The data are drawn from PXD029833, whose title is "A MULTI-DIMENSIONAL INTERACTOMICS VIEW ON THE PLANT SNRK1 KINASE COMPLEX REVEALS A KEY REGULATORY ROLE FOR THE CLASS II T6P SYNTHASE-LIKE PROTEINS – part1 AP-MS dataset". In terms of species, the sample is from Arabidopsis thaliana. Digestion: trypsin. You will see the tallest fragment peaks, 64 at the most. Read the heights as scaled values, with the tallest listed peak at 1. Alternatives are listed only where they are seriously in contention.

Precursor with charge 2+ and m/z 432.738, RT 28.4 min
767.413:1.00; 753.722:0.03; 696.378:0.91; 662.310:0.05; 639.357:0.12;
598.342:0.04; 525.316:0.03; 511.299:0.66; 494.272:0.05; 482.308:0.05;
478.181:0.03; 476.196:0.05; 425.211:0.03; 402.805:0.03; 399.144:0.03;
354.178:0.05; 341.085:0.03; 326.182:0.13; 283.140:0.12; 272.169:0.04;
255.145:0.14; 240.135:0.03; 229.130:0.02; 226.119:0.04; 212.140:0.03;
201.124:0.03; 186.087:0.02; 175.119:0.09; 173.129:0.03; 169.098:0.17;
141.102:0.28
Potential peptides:
1. PAGGAPAAPR [0.99]
Mods: none; Formula: C37H61N13O11; Monoisotopic mass: 863.4613 Da; Explained intensity: 88%; Bonds covered: 7 of 9
Assigned peaks:
a2 141.102
b2 169.098
y1 175.119
internal AGG 186.087
b3 226.119
internal APA 240.135
y2-NH3 255.145
y2 272.169
b4 283.140
y3-NH3 326.182
b5 354.178
y5-NH3 494.272
y5 511.299
y7 639.357
y8 696.378
y9 767.413